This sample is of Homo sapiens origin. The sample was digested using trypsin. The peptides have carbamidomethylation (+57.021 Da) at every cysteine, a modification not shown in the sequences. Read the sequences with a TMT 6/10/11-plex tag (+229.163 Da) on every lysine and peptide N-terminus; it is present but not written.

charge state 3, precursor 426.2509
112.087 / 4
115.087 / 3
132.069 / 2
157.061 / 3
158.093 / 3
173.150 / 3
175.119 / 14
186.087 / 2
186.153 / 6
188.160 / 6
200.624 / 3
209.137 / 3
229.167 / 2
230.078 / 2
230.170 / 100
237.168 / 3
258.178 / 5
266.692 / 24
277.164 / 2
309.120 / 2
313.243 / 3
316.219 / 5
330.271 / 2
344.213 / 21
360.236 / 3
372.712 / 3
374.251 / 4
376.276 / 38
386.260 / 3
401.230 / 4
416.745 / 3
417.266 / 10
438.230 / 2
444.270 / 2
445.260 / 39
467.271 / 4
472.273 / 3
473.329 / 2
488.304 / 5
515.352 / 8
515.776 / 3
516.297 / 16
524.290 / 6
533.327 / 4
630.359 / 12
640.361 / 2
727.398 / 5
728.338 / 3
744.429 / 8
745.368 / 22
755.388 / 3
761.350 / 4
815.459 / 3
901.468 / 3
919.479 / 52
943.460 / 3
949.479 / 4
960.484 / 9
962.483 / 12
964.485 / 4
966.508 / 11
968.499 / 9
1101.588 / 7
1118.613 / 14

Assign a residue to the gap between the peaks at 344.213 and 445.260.
They sit 101.047 apart, and that matches threonine (T) (residue mass 101.048).

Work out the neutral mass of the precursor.
1275.731 Da, the result of (m/z minus 1.00728) times 3.

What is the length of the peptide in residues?
Residues: 7.

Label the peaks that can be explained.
{"cleaved tag": 230.17, "b2": 445.26, "y1": 376.28, "y2 2+": 266.69, "b5": 745.37, "b1": 344.21, "b3": 516.30, "a2": 417.27, "y2-NH3": 515.35, "a3": 488.30, "a1": 316.22, "y2-NH3 2+": 258.18, "imm. R-NH3": 112.09, "y6 2+": 467.27, "b6": 901.47, "y5-NH3": 815.46, "b5-NH3": 728.34, "y4-NH3 2+": 372.71, "y5 2+": 416.75}

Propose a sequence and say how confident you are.
NTANDRK, 0.95